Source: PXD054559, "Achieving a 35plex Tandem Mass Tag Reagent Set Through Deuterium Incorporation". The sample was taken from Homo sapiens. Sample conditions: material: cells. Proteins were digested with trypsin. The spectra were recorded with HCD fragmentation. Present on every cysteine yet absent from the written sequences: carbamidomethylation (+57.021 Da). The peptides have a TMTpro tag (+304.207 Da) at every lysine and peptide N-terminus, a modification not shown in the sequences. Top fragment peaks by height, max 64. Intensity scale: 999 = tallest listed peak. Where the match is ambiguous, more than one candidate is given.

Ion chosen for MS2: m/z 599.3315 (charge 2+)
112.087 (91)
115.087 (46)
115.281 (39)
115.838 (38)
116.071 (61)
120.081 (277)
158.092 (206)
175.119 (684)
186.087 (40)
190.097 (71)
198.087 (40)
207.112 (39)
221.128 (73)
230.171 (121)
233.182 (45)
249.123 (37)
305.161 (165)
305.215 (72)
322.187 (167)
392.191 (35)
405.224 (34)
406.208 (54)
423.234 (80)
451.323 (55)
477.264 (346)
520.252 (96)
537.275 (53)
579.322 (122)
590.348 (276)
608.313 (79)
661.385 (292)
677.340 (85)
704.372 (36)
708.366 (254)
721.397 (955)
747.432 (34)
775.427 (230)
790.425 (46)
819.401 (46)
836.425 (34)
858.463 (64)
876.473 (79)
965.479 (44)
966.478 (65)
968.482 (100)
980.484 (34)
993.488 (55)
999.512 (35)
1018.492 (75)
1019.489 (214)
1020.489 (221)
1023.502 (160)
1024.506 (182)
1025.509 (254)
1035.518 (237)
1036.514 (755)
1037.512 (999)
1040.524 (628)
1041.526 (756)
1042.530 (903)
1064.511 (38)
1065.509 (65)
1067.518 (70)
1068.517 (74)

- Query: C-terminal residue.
  Arginine, symbol R.

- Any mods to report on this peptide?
  The answer is no.

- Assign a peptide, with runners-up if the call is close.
  GDLANTFR (99%)

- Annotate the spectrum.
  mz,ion
175.119,y1
322.187,y2
423.234,y3
537.275,y4
608.313,y5
721.397,y6
836.425,y7
477.264,b2
590.348,b3
661.385,b4
775.427,b5
876.473,b6
158.092,y1-NH3
305.161,y2-NH3
405.224,y3-H2O
406.208,y3-NH3
520.252,y4-NH3
704.372,y6-NH3
819.401,y7-NH3
858.463,b6-H2O
747.432,a5
112.087,immonium R-NH3
120.081,immonium F
305.215,whole tag